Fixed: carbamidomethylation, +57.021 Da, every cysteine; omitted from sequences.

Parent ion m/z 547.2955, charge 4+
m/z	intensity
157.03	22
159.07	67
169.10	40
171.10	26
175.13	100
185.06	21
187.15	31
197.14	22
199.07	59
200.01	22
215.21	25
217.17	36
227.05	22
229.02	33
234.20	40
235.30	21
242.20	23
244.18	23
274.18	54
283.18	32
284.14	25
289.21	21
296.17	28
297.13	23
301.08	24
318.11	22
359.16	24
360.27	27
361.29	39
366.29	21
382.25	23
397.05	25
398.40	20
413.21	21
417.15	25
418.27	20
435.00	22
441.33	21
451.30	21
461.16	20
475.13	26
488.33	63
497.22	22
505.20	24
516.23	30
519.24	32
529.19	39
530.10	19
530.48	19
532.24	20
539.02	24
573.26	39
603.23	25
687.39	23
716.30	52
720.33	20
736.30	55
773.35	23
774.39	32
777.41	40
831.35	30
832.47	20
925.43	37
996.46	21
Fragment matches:
* 175.13 = y1 +R
* 359.16 = y3 +IA
* 488.33 = y4 +E
* 687.39 = y6 +AQ
* 774.39 = y7 +S
* 529.19 = y9++ +WP
* 301.08 = b3 +KGD
* 398.40 = b4 +P
* 497.22 = b5 +V
* 773.35 = b7 +YL
* 451.30 = b8++ +K
* 157.03 = y1-H2O
* 283.18 = b3-H2O
* 159.07 = Imm-W
Call: KGDPVYLKDIWPSAQEIAR
Confidence in the match: 0.99
Molecular formula: C100H156N26O29
Error: -0.1 ppm
Bond coverage: 11 of 18
From protein: Aconitate hydratase A (acnA, P25516)
Position in protein: 578-596
Species: Escherichia coli
Order not fixed by the main ion series: K1-D3, Y6-L7, D9-I10, W11-P12, A14-Q15, I17-A18

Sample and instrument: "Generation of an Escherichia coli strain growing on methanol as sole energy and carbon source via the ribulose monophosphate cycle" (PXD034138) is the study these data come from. The sample derives from Escherichia coli. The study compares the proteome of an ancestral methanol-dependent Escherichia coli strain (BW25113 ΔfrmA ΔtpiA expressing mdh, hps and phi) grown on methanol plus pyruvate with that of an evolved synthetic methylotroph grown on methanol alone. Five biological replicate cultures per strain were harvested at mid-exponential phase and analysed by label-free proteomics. Experimental condition: material: cells. Protease for the digest: trypsin. The instrument was Orbitrap Fusion Lumos. Fragment m/z values are accurate only to about 0.5.